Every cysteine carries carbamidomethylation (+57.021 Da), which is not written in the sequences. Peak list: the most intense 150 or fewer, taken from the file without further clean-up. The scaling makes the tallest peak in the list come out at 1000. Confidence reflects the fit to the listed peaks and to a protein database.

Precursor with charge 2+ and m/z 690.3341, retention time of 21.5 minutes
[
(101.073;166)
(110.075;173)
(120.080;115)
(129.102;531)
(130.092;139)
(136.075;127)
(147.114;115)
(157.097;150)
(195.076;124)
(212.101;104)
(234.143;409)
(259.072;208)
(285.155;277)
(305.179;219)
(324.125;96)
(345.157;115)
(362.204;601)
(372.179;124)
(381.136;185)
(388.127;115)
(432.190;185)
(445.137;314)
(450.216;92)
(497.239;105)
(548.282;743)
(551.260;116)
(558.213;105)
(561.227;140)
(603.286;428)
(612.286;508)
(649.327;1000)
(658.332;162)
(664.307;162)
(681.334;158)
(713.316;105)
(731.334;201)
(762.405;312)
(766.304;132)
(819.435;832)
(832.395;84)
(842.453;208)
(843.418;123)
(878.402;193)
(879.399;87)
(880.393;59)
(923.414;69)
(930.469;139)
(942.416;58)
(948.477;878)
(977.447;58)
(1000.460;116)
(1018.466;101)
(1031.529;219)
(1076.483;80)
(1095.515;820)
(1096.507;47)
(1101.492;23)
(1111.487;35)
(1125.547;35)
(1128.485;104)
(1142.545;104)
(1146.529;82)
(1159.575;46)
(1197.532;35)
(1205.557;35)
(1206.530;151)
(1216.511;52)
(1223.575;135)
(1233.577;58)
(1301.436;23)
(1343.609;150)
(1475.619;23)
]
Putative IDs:
- GVQM[Oxidation]EGLTWGASK (confidence 99%)
Formula: C59H94N16O20S | Precursor mass error: -1.1 ppm | Backbone bonds with an ion: 11 of 12 | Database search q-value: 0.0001 | Precursor neutral mass: 1378.654 Da | Residues whose order the peaks leave open: G1-V2
What each peak is: y1 (147.114), y2 (234.143), y3 (305.179), y4 (362.204), y5 (548.282), y6 (649.327), y7 (762.405), y8 (819.435), y9 (948.477), y10 (1095.515), y11 (1223.575), y11++ (612.286), b2 (157.097), b3 (285.155), b4 (432.190), b5 (561.227), b7 (731.334), b8 (832.395), b9 (1018.466), b11 (1146.529), b12 (1233.577), y9-H2O (930.469), y11-CH4SO (1159.575), y11-H2O (1205.557), y11-NH3 (1206.530), y11-H2O++ (603.286), b7-H2O (713.316), b9-H2O (1000.460), b12-NH3 (1216.511), a2 (129.102), p-CH4SO++ (658.332), p-H2O++ (681.334), int(TWG) (345.157)

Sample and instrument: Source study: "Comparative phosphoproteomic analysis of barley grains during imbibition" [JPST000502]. The sample: organism: Hordeum vulgare; strain: Golden Promise; material: embryo; extract: phosphopeptide enrichment (HAMMOC, titania). Proteins were cut into peptides with trypsin. Note that the instrument was TripleTOF 5600.